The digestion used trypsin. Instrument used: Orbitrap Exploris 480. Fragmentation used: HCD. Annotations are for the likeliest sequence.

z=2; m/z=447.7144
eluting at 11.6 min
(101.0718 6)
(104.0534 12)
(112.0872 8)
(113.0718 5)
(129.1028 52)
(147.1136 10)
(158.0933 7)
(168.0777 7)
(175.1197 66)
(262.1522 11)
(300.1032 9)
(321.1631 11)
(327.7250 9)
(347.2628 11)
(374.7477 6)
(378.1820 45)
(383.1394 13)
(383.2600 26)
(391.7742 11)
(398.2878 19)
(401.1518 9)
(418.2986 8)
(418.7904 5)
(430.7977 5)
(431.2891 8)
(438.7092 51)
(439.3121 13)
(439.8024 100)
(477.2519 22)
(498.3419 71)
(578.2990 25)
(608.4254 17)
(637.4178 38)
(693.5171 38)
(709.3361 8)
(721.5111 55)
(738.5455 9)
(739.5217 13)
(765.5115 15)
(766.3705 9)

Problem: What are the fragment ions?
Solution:
101.0718: a1
104.0534: imm M
129.1028: y1-H2O
147.1136: y1
158.0933: a2
168.0777: b2-H2O
300.1032: b3-NH3
321.1631: y2
378.1820: y3
401.1518: b4-NH3
438.7092: p-H2O^2
477.2519: y4
578.2990: y5
709.3361: y6
766.3705: y7

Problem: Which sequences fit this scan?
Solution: QGMTVGC[+71.0371]K [confident]